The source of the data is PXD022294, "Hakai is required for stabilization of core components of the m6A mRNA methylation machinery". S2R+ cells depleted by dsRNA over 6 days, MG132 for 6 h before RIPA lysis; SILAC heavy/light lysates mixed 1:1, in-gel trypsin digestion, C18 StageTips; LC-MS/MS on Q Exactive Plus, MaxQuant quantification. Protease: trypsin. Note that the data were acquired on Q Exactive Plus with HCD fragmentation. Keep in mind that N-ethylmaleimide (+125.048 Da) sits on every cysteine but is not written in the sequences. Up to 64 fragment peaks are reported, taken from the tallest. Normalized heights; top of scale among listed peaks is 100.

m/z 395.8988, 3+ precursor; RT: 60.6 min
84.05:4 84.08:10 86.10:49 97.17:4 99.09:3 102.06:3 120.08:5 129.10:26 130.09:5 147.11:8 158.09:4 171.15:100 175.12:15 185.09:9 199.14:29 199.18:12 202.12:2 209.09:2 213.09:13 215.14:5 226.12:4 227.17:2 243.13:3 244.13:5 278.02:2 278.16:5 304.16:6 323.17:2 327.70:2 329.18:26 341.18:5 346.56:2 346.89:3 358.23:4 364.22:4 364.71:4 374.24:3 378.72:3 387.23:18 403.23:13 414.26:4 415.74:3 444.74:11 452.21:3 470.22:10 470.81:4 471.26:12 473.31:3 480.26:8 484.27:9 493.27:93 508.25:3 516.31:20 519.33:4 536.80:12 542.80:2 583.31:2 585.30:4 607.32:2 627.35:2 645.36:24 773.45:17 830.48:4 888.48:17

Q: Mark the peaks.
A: y1 (147.11) | y3 (374.24) | y4 (473.31) | y6^2+ (358.23) | y7 (830.48) | y7^2+ (415.74) | y8^2+ (480.26) | y9^2+ (536.80) | b2 (227.17) | y1-H2O (129.10) | y1-NH3 (130.09) | y8-H2O^2+ (471.26) | a2 (199.18) | immonium E-H2O (84.05) | immonium K-NH3 (84.08) | immonium L/I (86.10) | immonium E (102.06)

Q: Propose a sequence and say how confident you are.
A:
1) IIEDNKVNIK	99%

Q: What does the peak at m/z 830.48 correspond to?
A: m/z 830.48 is identified as y7, representing the last 7 residues (DNKVNIK), charge 1+.

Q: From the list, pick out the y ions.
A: y1, y3, y4, y6, y7, y8 and y9.